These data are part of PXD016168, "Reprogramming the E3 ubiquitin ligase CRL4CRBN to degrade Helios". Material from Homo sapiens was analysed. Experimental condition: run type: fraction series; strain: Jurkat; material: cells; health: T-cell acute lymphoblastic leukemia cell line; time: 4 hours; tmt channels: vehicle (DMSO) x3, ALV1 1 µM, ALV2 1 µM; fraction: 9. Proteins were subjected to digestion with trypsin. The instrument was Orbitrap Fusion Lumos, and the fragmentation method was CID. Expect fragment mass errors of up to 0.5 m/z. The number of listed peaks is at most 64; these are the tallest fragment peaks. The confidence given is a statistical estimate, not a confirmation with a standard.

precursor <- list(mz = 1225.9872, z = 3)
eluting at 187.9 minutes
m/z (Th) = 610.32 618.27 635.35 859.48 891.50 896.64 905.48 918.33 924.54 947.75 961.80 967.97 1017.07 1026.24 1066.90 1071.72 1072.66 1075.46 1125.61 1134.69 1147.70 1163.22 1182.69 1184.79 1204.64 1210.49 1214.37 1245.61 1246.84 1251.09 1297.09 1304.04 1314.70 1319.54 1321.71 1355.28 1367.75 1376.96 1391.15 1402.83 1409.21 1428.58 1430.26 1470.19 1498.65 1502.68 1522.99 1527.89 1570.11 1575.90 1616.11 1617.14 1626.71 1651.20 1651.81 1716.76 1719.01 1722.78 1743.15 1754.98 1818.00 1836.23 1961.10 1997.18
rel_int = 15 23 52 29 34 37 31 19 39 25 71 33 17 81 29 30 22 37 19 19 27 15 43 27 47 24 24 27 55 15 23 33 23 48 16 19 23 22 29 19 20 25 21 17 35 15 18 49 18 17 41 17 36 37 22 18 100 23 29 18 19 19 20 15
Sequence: [+229.1629]-GLPQLGTLGAGNHYAEIQVVDEIFNEYAAK[+229.1629], 90%
Modified residues: a TMT 6/10/11-plex tag on the N-terminus and a TMT 6/10/11-plex tag on K30; Elemental formula: C161[13C]8H261N39[15N]2O50; Matched intensity: 37%; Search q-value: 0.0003; Source protein: RNA-splicing ligase RtcB homolog (RTCB, Q9Y3I0); Location: 215-244; Protein's organism: Homo sapiens
Identified fragments: 896.64 b7, 905.48 b16++, 924.54 y6, 961.80 b17++, 1066.90 b9 or b19-NH3++, 1071.72 y7, 1072.66 y7 13C, 1075.46 b19++, 1184.79 y8 or y18++, 1246.84 b22++, 1367.75 b24-H2O++, 1376.96 b24++, 1391.15 y23++, 1428.58 y10, 1470.19 y25++, 1498.65 b26++, 1527.89 y11, 1626.71 y12, 1651.20 b29++, 1754.98 y13, 1997.18 y15